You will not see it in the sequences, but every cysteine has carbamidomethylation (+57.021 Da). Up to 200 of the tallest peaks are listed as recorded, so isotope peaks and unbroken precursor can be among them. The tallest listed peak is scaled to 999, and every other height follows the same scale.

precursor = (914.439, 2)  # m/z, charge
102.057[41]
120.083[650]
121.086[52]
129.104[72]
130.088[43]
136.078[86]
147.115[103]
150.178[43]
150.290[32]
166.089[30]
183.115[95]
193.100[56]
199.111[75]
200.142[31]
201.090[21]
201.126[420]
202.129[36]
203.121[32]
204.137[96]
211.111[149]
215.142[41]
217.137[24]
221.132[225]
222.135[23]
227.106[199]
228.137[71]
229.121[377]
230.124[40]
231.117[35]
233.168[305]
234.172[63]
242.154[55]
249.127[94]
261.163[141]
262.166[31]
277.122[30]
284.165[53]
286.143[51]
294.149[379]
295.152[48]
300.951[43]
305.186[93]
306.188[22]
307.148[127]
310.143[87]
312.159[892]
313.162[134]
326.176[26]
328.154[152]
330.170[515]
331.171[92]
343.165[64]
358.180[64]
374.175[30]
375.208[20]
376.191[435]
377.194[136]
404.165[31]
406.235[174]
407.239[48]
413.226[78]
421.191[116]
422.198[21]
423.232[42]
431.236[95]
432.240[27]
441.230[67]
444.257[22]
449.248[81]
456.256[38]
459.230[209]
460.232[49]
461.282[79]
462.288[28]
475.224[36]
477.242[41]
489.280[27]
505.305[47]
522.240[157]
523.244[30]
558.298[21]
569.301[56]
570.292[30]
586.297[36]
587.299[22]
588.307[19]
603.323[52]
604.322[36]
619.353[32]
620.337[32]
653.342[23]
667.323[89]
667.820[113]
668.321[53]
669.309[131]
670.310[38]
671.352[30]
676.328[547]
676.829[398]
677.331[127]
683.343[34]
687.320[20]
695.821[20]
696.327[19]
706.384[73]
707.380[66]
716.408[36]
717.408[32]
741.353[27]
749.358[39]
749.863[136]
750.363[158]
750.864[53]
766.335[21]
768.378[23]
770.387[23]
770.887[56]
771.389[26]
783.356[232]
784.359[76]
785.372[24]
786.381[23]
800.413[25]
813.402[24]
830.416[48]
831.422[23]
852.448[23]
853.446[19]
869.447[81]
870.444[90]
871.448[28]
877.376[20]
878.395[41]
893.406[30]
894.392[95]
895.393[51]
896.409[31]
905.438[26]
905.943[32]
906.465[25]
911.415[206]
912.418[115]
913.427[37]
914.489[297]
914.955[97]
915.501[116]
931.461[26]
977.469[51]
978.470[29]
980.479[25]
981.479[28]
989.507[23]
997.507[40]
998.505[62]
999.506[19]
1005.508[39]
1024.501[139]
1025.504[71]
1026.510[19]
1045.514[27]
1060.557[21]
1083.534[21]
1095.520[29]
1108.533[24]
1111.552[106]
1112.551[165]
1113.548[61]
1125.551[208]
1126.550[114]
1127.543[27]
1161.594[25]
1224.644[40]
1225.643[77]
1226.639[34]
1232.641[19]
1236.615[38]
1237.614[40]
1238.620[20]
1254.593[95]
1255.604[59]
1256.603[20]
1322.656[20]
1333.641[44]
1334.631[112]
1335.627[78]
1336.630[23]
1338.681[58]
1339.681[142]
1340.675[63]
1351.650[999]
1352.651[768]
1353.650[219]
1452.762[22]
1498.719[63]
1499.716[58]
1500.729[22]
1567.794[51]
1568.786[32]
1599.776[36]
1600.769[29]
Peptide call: EVTFPETIQNFTNCK, probability 0.90
Intensity explained: 64%
Bonds covered: 13 of 14
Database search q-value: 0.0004
Protein: 2,3,4,5-tetrahydropyridine-2,6-dicarboxylate N-acetyltransferase (dapD, A0AAW9JUV0)
Protein's organism: Carnobacterium maltaromaticum
Order not shown by the fragments: E1-V2
Fragment annotation:
a1: 102.06
imm F: 120.08
imm F+i: 121.09
y1-H2O: 129.10
y1-NH3: 130.09
y1: 147.12
int. PE-CO: 199.11
a2: 201.13
a2+i: 202.13
b2-H2O: 211.11
int. TI: 215.14
int. TF-CO: 221.13
int. TF-CO+i: 222.14
int. PE: 227.11
b2: 229.12
b2+i: 230.12
int. TF-H2O: 231.12
int. IQ: 242.15
int. TF: 249.13
y2: 307.15
int. PET-H2O: 310.14
b3-H2O: 312.16
b3-H2O+i: 313.16
int. PET: 328.15
b3: 330.17
b3+i: 331.17
int. FPE: 374.18
y3-NH3: 404.17
y3: 421.19
y3+i: 422.20
a4: 449.25
b4-H2O: 459.23
b4-H2O+i: 460.23
int. TFPE: 475.22
b4: 477.24
y4: 522.24
y4+i: 523.24
int. PETIQ: 569.30
y11-H2O²⁺: 667.32
y11-NH3²⁺: 667.82
y11-NH3²⁺+i: 668.32
y5: 669.31
y5+i: 670.31
y11²⁺: 676.33
y11²⁺+i: 676.83
y11²⁺+2i: 677.33
int. PETIQN: 683.34
y12-NH3²⁺: 741.35
y12²⁺: 749.86
y12²⁺+i: 750.36
y12²⁺+2i: 750.86
y6-NH3: 766.34
y6: 783.36
y6+i: 784.36
y7-H2O: 893.41
y7-NH3: 894.39
y7-NH3+i: 895.39
precursor-H2O²⁺: 905.44
precursor-H2O²⁺+i: 905.94
y7: 911.42
y7+i: 912.42
y7+2i: 913.43
y8: 1024.50
y8+i: 1025.50
y8+2i: 1026.51
y9-NH3: 1108.53
y9: 1125.55
y9+i: 1126.55
y10: 1254.59
y10+i: 1255.60
y10+2i: 1256.60
y11-H2O: 1333.64
y11-NH3: 1334.63
y11-NH3+i: 1335.63
y11-NH3+2i: 1336.63
y11: 1351.65
y11+i: 1352.65
y11+2i: 1353.65
y12: 1498.72
y12+i: 1499.72
y12+2i: 1500.73
y13: 1599.78
y13+i: 1600.77
Further peaks fit a co-eluting peptide: FIDINLNQYSNVTTGK/2 at m/z 913.98, with y2 204.14, b2 261.16, y3 305.19, b3 376.19, y4 406.24, b4 489.28, y5 505.31, b5 603.32, y6 619.35, y7 706.38, b6 716.41, y8 869.45, y9 997.51, y10 1111.55, y11 1224.64, b11 1322.66, y12 1338.68

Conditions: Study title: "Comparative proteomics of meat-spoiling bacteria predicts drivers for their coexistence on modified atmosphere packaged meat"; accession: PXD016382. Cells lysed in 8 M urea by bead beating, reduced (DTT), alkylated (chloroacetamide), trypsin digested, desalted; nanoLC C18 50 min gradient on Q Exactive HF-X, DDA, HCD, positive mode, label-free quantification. Sample details: material: bacterial cells; medium: meat simulation medium; time: exponential growth phase. Proteins were proteolysed with trypsin. Fragmentation was carried out by HCD, with Q Exactive HF-X as the instrument.